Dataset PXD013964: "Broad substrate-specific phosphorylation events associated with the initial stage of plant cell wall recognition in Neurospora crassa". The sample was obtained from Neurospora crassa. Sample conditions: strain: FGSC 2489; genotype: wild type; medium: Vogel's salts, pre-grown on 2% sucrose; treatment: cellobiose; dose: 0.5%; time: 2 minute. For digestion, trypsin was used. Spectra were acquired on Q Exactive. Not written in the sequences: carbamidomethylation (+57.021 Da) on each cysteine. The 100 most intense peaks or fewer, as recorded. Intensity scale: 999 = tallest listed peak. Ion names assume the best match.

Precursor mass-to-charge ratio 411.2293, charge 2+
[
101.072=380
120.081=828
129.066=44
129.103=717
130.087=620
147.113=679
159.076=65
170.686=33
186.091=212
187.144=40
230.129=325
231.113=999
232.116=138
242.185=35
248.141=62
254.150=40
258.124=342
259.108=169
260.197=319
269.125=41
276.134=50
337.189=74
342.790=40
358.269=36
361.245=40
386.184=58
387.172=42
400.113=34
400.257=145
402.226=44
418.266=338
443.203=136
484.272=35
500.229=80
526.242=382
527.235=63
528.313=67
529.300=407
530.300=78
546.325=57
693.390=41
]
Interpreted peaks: 147.113 is y1, 260.197 is y2, 361.245 is y3, 418.266 is y4, 546.325 is y5, 693.390 is y6, 276.134 is b2, 129.103 is y1-18, 130.087 is y1-17, 242.185 is y2-18, 400.257 is y4-18, 528.313 is y5-18, 529.300 is y5-17, 258.124 is b2-18, 259.108 is b2-17, 386.184 is b3-18, 443.203 is b4-18, 101.072 is a1, 248.141 is a2, 402.226 is prec-18^2+, 159.076 is int GT, 120.081 is imm. F, 530.300 is y5-17 M+1
Proposed sequence: QFQGTLK, 0.99
Modifications: none
Formula: C37H60N10O11
Intensity explained: 68%
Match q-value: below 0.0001
Observed mass: 820.444 Da